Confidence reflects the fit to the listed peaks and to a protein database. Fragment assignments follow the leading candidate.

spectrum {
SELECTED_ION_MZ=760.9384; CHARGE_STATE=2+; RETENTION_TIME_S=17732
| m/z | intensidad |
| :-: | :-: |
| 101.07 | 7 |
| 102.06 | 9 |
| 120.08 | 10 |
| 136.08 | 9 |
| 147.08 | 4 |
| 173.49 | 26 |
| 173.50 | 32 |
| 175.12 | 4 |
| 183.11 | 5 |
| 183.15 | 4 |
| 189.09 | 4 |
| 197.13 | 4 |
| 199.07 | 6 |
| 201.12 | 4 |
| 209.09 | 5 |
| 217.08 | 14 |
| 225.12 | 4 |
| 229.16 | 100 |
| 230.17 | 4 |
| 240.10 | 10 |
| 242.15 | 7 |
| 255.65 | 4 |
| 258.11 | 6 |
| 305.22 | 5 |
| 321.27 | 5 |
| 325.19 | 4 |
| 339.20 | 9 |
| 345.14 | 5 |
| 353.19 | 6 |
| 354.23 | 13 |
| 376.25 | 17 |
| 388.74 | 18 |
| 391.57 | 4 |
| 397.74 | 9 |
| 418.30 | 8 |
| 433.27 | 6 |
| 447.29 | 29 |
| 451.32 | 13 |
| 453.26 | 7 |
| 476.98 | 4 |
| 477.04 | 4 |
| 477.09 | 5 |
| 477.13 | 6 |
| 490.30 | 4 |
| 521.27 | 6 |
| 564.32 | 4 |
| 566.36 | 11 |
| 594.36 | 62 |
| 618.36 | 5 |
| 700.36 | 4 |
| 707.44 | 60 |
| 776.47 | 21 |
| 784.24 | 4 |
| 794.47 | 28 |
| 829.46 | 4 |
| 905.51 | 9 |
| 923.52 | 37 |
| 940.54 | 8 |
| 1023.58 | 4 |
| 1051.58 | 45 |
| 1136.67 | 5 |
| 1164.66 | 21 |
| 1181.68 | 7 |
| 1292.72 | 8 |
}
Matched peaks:
ion	m/z
y(2)+	229.16
b(1)+	376.25
b(2)+	447.29
b(3)+	594.36
b(4)+	707.44
b(5)+	794.47
b(6)+	923.52
b(7)+	1051.58
b(8)+	1164.66
b(9)+	1292.72
y(3)-H2O+	339.20
b(5)-H2O+	776.47
b(6)-H2O+	905.51
a(3)+	566.36
a(7)+	1023.58
a(8)+	1136.67
int. LS-H2O	183.11
int. SE-CO	189.09
int. SE-H2O	199.07
int. LS	201.12
int. SE	217.08
int. EQ-H2O	240.10
int. QL	242.15
int. EQ	258.11
int. SEQ	345.14
immonium Q	101.07
immonium E	102.06
immonium F	120.08
cleaved tag	305.22
Match: (tmtpro)-AAFLSEQLQPL
Est. probability: 0.99
Elemental formula: C64[13C]7H114N14[15N]2O20 | Theoretical neutral mass: 1519.8571 Da | Precursor mass error: +3.4 ppm | Share of listed intensity explained: 68% | Measured neutral mass: 1519.862 Da | Peptide ends: one end was not made by the enzyme | Residues the ladder does not order: P10-L11

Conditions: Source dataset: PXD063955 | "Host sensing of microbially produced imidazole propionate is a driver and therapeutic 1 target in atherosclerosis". Taxonomy: Mus musculus. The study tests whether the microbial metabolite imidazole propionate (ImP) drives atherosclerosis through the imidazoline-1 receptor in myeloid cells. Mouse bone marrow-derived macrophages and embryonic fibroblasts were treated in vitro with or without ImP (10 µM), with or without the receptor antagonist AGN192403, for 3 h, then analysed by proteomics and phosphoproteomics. Cells lysed in 2% SDS/TCEP buffer with protease and phosphatase inhibitors, boiled, clarified; protein digested and analysed by LC-MS/MS on an Orbitrap Fusion, likely isobaric-labelled multiplexes with peptide fractions. Digestion protease: trypsin. MS/MS on Orbitrap Fusion, fragmentation by HCD.